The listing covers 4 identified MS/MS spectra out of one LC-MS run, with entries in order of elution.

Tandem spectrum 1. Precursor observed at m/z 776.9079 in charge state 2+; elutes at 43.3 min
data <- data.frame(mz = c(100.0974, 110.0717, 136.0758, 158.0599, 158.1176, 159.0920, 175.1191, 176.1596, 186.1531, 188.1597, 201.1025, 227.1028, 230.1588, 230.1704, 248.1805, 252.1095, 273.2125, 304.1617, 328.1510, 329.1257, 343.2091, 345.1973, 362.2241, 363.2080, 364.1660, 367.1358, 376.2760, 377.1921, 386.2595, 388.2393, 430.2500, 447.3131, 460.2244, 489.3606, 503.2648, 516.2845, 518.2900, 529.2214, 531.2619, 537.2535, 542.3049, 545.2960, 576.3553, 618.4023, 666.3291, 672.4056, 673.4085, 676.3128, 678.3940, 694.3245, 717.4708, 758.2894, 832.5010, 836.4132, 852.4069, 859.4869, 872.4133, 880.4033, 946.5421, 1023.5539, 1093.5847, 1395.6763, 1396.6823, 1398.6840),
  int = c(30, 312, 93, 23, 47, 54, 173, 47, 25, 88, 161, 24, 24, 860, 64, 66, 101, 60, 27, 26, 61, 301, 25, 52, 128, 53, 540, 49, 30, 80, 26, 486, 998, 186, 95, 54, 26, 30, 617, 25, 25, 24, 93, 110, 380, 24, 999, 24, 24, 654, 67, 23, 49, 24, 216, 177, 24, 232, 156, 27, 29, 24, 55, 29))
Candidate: [TMT6plex]-DDAYWPEAK[TMT6plex], probability 99%
Theoretical neutral mass: 1551.7975 Da
Precursor mass error: +2.4 ppm
From protein: Scaffold attachment factor B1 (Safb, D3YXK2)
Location: 742-750
Measured neutral mass: 1551.801 Da
Fragment annotation: 673.4085: y4, 460.2244: b2, 230.1704: tag ion, 694.3245: b4, 531.2619: b3, 376.2760: y1, 447.3131: y2, 666.3291: a4, 345.1973: b1, 880.4033: b5, 852.4069: a5, 859.4869: y5, 503.2648: a3, 136.0758: imm. Y, 576.3553: y3, 159.0920: imm. W, 1093.5847: y7, 430.2500: y5++, 227.1028: internal PE, 676.3128: b4-H2O

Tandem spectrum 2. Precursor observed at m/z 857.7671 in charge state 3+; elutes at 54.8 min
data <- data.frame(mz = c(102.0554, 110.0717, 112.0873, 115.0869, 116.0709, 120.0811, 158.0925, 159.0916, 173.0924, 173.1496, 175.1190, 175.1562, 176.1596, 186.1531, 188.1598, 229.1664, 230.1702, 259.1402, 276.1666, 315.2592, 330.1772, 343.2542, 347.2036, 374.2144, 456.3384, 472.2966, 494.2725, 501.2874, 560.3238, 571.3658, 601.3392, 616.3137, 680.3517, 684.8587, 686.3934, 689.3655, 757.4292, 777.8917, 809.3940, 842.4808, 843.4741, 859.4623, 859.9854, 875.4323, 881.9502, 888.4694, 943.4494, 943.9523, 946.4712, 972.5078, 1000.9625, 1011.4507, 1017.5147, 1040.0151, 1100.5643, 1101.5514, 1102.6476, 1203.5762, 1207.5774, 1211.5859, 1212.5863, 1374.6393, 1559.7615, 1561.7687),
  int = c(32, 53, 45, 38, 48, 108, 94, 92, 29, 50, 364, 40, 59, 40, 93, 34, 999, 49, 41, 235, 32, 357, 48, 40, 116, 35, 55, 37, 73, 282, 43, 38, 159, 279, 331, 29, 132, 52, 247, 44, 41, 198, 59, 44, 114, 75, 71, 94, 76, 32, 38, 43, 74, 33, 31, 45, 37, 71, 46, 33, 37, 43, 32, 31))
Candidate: [TMT6plex]-LLDDAMEADK[TMT6plex]SDEWFATR, probability 99%
Theoretical neutral mass: 2570.2728 Da
Precursor mass error: +2.6 ppm
From protein: Glyoxalase domain-containing protein 4 (Glod4, Q9CPV4)
Location: 274-291
Measured neutral mass: 2570.279 Da
Fragment annotation: 230.1702: tag ion, 175.1190: y1, 343.2542: b1, 686.3934: b4, 571.3658: b3, 684.8587: y9++, 809.3940: y6, 315.2592: a1, 680.3517: y5, 757.4292: b5, 456.3384: b2, 881.9502: b12++, 120.0811: imm. F, 943.9523: y14++ isotope, 158.0925: y1-NH3, 159.0916: imm. W, 946.4712: b13++, 888.4694: b6, 1017.5147: b7, 560.3238: internal DK[TMT6plex]S, 1203.5762: b9, 943.4494: y14++, 494.2725: y4, 777.8917: y11++, 259.1402: y2-NH3, 347.2036: y3, 112.0873: imm. R-NH3, 1011.4507: y8, 276.1666: y2, 1000.9625: y15++, 102.0554: imm. E, 330.1772: y3-NH3, 689.3655: internal K[TMT6plex]SDE, 173.0924: internal AT

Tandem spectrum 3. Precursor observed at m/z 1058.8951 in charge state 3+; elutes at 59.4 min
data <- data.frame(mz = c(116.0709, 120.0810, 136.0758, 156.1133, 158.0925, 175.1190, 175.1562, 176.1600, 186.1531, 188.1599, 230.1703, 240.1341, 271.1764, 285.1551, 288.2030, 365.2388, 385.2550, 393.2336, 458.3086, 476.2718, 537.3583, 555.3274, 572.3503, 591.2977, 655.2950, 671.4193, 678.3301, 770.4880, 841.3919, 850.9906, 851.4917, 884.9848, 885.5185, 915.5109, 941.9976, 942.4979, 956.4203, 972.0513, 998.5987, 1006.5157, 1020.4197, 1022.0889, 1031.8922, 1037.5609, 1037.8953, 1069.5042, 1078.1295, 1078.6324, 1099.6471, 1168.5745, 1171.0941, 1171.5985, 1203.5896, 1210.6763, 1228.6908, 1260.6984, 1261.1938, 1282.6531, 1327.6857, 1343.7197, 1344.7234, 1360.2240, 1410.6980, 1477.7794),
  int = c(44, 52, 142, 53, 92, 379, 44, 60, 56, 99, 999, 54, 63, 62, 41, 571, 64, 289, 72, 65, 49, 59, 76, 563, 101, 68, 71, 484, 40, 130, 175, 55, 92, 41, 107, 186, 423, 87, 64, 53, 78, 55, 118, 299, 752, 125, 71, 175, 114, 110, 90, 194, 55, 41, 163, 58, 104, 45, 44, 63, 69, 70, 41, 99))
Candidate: [TMT6plex]-YM[Oxidation]DSYDIVLEK[TMT6plex]DETLDVVNGLLR, probability 99%
Theoretical neutral mass: 3173.6572 Da
Precursor mass error: +2.0 ppm
From protein: 7-methylguanosine phosphate-specific 5'-nucleotidase (Nt5c3b, Q3UFY7)
Location: 264-286
Measured neutral mass: 3173.663 Da
Fragment annotation: 230.1703: tag ion, 1037.8953: precursor-CH4SO+++ isotope, 365.2388: a1, 591.2977: b3-CH4SO, 770.4880: y7, 956.4203: b6-CH4SO, 175.1190: y1, 1037.5609: precursor-CH4SO+++, 393.2336: b1, 1078.6324: y17++ isotope, 851.4917: y13++ isotope, 1228.6908: y11, 136.0758: imm. Y, 850.9906: y13++, 1069.5042: b7-CH4SO, 1099.6471: y10, 1168.5745: b8-CH4SO, 1261.1938: y20++ isotope, 655.2950: b3, 158.0925: y1-NH3, 885.5185: y8, 972.0513: y15++, 1020.4197: b6, 572.3503: y5, 458.3086: y4, 1078.1295: y17++, 678.3301: b4-CH4SO, 1344.7234: y12 isotope, 671.4193: y6, 476.2718: b2-CH4SO, 998.5987: y9, 1343.7197: y12, 271.1764: y2-NH3, 285.1551: internal NGL, 555.3274: y5-NH3, 1260.6984: y20++, 288.2030: y2, 1210.6763: y11-H2O, 915.5109: y14++, 1410.6980: b10-CH4SO, 841.3919: b5-CH4SO

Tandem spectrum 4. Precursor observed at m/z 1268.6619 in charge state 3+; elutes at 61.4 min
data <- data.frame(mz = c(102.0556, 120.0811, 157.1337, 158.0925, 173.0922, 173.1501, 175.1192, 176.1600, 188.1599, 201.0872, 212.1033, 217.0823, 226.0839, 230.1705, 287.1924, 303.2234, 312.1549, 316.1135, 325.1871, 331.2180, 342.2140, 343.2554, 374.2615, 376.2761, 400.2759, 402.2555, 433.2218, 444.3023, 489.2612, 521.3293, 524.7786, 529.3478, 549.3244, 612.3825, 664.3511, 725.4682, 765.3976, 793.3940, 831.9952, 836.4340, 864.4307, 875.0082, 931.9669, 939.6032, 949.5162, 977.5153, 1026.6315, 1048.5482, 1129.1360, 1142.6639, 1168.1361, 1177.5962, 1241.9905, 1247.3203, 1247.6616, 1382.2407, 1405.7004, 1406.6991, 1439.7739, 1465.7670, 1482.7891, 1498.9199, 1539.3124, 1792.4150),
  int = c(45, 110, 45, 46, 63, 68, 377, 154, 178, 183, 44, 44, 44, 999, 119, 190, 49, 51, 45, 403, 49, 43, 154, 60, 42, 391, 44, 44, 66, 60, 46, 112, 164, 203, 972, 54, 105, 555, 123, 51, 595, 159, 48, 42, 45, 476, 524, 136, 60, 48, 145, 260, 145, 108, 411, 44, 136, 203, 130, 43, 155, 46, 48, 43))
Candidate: [TMT6plex]-TAFDEAIAELDTLNEESYK[TMT6plex]DSTLIM[Oxidation]QLLR, probability 90%
Theoretical neutral mass: 3802.9592 Da
Precursor mass error: +1.2 ppm
From protein: 14-3-3 protein beta/alpha (Ywhab, Q9CQV8)
Location: 196-224
Measured neutral mass: 3802.964 Da
Fragment annotation: 230.1705: tag ion, 664.3511: b4, 864.4307: b6, 793.3940: b5, 1026.6315: y9-CH4SO, 977.5153: b7, 331.2180: b1, 402.2555: b2, 175.1192: y1, 1177.5962: b9, 1406.6991: b11 isotope, 612.3825: y5-CH4SO, 303.2234: a1, 201.0872: internal EA, 549.3244: b3, 374.2615: a2, 1405.7004: b11, 1048.5482: b8, 529.3478: y4, 120.0811: imm. F, 765.3976: a5, 173.0922: internal EA-CO, 521.3293: a3, 725.4682: y6-CH4SO, 836.4340: a6, 316.1135: internal DEA, 158.0925: y1-NH3, 1498.9199: y11-CH4SO, 102.0556: imm. E, 949.5162: a7, 217.0823: internal DT, 939.6032: y8-CH4SO

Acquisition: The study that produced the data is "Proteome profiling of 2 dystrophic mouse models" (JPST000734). organism=Mus musculus. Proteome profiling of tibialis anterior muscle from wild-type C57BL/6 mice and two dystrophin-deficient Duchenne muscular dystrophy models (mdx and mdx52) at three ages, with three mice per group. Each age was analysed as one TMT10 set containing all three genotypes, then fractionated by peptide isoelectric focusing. The sample: strain: C57BL/6 background; material: tibialis anterior muscle; health: mixed: healthy and Duchenne muscular dystrophy models; multiplexed genotypes: wild type, mdx, mdx52 (3 mice each); fraction: IEF fraction 13. Protein digestion was performed with trypsin. Spectra from Q Exactive, fragmentation method HCD.